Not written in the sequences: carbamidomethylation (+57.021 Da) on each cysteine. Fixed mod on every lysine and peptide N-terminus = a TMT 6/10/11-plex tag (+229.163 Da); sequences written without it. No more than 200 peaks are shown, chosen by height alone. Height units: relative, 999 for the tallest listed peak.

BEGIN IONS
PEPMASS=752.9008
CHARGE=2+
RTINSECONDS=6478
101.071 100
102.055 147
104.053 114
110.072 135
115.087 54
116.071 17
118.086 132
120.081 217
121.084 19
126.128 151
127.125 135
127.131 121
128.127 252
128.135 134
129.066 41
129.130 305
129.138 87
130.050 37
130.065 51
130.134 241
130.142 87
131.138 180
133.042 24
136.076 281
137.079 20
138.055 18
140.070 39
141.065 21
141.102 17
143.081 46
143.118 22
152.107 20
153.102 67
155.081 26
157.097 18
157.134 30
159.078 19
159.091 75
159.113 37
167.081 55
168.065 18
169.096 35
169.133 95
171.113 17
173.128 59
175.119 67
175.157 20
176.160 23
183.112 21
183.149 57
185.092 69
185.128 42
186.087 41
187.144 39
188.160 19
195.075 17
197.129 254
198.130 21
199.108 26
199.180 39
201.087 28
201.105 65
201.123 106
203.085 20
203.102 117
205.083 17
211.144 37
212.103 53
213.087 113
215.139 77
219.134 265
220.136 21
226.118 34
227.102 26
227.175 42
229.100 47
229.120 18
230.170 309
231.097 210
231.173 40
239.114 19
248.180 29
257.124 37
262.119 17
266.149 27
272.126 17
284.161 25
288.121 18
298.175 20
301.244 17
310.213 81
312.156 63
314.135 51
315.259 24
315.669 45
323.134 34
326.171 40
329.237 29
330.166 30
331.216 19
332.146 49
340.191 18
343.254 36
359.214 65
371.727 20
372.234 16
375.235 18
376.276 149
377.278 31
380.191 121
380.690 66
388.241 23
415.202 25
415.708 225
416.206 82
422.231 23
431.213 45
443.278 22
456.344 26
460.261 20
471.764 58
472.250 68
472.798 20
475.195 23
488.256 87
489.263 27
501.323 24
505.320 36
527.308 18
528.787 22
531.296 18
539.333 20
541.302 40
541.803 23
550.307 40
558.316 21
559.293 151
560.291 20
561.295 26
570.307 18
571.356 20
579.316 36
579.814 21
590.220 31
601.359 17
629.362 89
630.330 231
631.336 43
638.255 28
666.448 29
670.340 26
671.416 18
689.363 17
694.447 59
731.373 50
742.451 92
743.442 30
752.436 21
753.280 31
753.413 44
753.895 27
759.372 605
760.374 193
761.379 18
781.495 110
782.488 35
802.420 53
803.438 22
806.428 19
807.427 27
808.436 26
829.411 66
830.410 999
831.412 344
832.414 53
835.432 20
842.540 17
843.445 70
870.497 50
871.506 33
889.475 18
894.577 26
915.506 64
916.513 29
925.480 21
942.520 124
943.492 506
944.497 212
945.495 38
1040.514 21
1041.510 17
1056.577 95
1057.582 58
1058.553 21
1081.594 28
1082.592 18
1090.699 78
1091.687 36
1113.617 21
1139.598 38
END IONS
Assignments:
118.09: y1 +V
219.13: y2 +T
359.21: b1 +E
488.26: b2 +E
559.29: b3 +A
630.33: b4 +A
759.37: b5 +E
830.41: b6 +A
943.49: b7 +L
1056.58: b8 +L
201.12: y2-H2O
330.17: y3-H2O
431.21: y4-H2O
925.48: b7-H2O
331.22: a1
460.26: a2
531.30: a3
731.37: a5
802.42: a6
272.13: int(EAA)
314.14: int(TET-H2O)
332.15: int(TET)
102.06: imm(E)
230.17: tag ion
126.13: reporter ion
127.13: reporter ion
127.13: reporter ion
128.13: reporter ion
128.14: reporter ion
129.13: reporter ion
129.14: reporter ion
130.13: reporter ion
130.14: reporter ion
131.14: reporter ion
220.14: y2 13C
231.17: tag ion 13C
489.26: b2 13C
560.29: b3 13C
631.34: b4 13C
760.37: b5 13C
761.38: b5 13C2
831.41: b6 13C
832.41: b6 13C2
944.50: b7 13C
945.50: b7 13C2
1057.58: b8 13C
Plausible peptides:
1. EEAAEALLTETV	confident, 99%
Modified residues: only the fixed ones
Chemical formula: C62[13C]4H110N13[15N]O25
Monoisotopic mass: 1503.7871 Da
Precursor error: -0.0 ppm
Precursor neutral mass: 1503.787 Da
Cleavage: one end was not made by the enzyme
Order not fixed by the main ion series: T9-E10

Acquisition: Taxon: Canis lupus familiaris. CSF proteins (35 µg) reduced, alkylated, acetone-precipitated, trypsin-digested, TMT sixplex labelled with pooled internal standard; nanoLC on 50 cm PepMap C18, 120 min gradient, Q Exactive Plus positive mode DDA Top8 with HCD. Recorded for this sample: material: cerebrospinal fluid. Proteins were subjected to digestion with trypsin. Mass spectrometer used: Q Exactive Plus.